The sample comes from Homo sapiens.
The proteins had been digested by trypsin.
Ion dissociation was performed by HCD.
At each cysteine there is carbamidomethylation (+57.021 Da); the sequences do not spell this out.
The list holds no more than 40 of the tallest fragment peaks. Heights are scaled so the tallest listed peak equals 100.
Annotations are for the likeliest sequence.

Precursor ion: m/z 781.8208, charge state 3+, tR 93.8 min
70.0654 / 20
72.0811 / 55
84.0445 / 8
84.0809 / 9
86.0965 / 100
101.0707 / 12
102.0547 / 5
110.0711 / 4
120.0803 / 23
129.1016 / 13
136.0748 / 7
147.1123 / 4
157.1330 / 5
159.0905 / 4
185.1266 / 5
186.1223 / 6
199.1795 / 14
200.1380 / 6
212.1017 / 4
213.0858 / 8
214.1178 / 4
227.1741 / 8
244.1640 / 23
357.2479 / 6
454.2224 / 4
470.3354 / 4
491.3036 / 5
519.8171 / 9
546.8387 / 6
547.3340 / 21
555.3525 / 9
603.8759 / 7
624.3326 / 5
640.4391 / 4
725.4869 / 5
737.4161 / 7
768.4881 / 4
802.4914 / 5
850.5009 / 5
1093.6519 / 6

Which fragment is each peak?
* 147.1123 = y1
* 244.1640 = y2
* 357.2479 = y3
* 470.3354 = y4
* 640.4391 = y6
* 768.4881 = y7
* 1093.6519 = y10
* 547.3340 = y10++
* 603.8759 = y11++
* 227.1741 = b2
* 725.4869 = b7
* 491.3036 = b10++
* 519.8171 = b11++
* 129.1016 = y1-H2O
* 199.1795 = a2
* 157.1330 = int(IA-CO)
* 185.1266 = int(IA)
* 186.1223 = int(GK)
* 213.0858 = int(PN[Deamidated])
* 214.1178 = int(GGV)
* 624.3326 = int(PN[Deamidated]IQAV)
* 70.0654 = P immonium
* 72.0811 = V immonium
* 84.0445 = Q-NH3 immonium
* 84.0809 = K-NH3 immonium
* 86.0965 = L/I immonium
* 101.0707 = Q immonium

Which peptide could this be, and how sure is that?
LLGKVTIAQGGVLPN[Deamidated]IQAVLLPK, probability 0.90; or LLGKVTIAQGGVLPNIQ[Deamidated]AVLLPK, probability 0.05
The site of the modification is ambiguous.

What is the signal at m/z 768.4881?
Identity of m/z 768.4881: y7 - the last 7 residues (QAVLLPK), charge 1+.

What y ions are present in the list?
y1, y2, y3, y4, y6, y7, y10 and y11.

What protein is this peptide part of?
Histone H2A type 1-D (H2AC7, P20671), residues 97 to 119 (shared; other genes: 6).